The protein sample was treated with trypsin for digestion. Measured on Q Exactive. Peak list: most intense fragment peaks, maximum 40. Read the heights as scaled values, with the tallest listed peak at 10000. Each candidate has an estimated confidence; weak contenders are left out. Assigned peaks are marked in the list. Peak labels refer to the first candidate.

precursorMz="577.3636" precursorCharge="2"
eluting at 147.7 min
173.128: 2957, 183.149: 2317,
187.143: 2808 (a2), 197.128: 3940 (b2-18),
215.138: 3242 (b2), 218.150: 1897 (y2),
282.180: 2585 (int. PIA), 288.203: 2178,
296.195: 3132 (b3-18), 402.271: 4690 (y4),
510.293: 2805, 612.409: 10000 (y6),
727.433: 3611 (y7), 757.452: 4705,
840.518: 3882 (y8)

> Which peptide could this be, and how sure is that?
ITVLDPIALAK (prob. 99%)

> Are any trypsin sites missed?
It has none.

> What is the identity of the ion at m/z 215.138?
The peak at m/z 215.138 is assigned to b2, which represents the first 2 residues (IT), charge 1+.

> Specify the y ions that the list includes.
y2, y4, y6, y7 and y8.